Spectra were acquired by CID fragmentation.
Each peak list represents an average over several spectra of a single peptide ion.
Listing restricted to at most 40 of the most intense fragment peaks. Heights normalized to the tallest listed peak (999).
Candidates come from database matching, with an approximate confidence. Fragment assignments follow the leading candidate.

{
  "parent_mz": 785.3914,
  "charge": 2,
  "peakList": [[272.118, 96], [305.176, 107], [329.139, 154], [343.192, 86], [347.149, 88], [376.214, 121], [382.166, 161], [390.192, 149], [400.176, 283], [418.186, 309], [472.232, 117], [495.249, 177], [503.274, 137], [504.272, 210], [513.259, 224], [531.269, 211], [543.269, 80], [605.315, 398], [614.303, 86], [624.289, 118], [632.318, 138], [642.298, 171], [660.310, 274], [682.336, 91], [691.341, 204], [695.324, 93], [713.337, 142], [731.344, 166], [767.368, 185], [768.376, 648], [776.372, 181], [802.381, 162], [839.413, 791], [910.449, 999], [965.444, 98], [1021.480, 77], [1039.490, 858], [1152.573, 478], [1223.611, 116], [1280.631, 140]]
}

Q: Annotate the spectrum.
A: y3 = 305.176, y4 = 376.214, y5 = 504.272, y6 = 605.315, y7 = 768.376, y8 = 839.413, y9 = 910.449, y10 = 1039.490, y11 = 1152.573, y12 = 1223.611, y13 = 1280.631, y14(2+) = 691.341, b4 = 347.149, b5 = 418.186, b6 = 531.269, b7 = 660.310, b8 = 731.344, b9 = 802.381, b10 = 965.444, y10-H2O = 1021.480, y14-H2O(2+) = 682.336, b3-H2O = 272.118, b4-H2O = 329.139, b5-H2O = 400.176, b6-H2O = 513.259, b7-H2O = 642.298, b8-H2O = 713.337, a5 = 390.192, a6 = 503.274, a7 = 632.318, parent-H2O(2+) = 776.372, internal TGAL = 343.192

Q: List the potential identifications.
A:
- STTGALEAAYTQATGK [99%]

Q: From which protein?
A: Cysteine proteinase 2 (CCP2, Q10717), residues 171 to 186.

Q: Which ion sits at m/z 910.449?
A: m/z 910.449 is y9: the last 9 residues (AAYTQATGK), charge 1+.

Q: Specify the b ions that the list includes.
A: b4, b5, b6, b7, b8, b9 and b10.

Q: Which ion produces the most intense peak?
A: It is y9 at m/z 910.449: the last 9 residues (AAYTQATGK), charge 1+.